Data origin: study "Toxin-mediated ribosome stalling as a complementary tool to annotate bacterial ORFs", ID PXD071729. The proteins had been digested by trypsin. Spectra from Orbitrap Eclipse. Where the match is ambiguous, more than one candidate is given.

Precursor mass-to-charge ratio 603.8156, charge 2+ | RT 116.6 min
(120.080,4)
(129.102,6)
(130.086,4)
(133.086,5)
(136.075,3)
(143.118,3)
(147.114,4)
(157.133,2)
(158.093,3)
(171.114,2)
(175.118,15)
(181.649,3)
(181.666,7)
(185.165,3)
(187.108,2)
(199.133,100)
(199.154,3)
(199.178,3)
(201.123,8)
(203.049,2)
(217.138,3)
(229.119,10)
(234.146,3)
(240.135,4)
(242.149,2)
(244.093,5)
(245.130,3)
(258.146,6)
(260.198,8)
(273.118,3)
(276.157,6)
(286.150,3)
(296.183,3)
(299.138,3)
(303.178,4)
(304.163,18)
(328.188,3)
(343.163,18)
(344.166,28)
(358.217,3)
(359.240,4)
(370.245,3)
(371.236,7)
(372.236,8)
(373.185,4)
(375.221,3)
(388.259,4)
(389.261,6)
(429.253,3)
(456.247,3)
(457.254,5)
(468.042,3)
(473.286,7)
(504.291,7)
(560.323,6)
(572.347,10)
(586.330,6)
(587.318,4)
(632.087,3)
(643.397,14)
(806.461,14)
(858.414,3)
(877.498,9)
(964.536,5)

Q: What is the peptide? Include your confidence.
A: GAGGSAYAVAVQR (near certain)

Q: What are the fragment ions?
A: y1 175.118 | y2 303.178 | y4 473.286 | y5 572.347 | y6 643.397 | y7 806.461 | y8 877.498 | y9 964.536 | y2-NH3 286.150 | a3 158.093 | Imm-Y 136.075

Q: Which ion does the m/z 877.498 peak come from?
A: m/z 877.498, ion y8, the last 8 residues (AYAVAVQR), charge 1+.

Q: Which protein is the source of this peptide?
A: Possible acyltransferase (Rv3815c, O07808), residues 93 to 105.

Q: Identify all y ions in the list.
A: y1, y2, y4, y5, y6, y7, y8 and y9.